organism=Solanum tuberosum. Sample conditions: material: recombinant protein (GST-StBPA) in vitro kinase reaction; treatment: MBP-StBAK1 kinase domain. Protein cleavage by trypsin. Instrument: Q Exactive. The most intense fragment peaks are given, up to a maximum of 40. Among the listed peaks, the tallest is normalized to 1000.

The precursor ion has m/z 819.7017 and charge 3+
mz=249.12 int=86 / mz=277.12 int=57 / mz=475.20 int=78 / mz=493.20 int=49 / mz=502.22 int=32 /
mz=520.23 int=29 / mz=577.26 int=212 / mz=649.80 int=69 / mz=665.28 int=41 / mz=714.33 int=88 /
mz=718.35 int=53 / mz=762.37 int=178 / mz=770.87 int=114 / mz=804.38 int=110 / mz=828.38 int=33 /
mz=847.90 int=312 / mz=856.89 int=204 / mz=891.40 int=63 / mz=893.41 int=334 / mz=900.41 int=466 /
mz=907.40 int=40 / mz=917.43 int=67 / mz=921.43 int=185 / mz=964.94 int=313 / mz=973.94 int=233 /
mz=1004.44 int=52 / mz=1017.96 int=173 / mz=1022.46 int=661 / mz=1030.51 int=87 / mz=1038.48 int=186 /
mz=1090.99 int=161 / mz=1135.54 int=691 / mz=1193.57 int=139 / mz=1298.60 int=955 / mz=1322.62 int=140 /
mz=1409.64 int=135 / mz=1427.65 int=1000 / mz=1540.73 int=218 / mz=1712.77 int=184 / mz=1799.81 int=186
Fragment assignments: 520.23 -> y4; 577.26 -> y5; 762.37 -> y6; 893.41 -> y7; 1022.46 -> y8; 1135.54 -> y9; 1298.60 -> y10; 649.80 -> y10++; 1427.65 -> y11; 714.33 -> y11++; 1540.73 -> y12; 770.87 -> y12++; 828.38 -> y13++; 1712.77 -> y14; 856.89 -> y14++; 1799.81 -> y15; 900.41 -> y15++; 973.94 -> y16++; 1090.99 -> y18++; 277.12 -> b2; 1004.44 -> y8-H2O; 1409.64 -> y11-H2O; 891.40 -> y15-H2O++; 964.94 -> y16-H2O++; 493.20 -> b4-H2O; 249.12 -> a2
Best match: EFFSFSGDIEYLEMK[Carbamidomethyl]GESER (85%)
Modifications: carbamidomethylation on K15
Formula: C109H157N25O38S
Theoretical neutral mass: 2456.0842 Da
Explained intensity: 80%
Bond coverage: 14 of 19
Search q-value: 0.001
Neutral mass: 2456.083 Da
Stretches of unproven order: E1-F2, F3-S4, E17-R20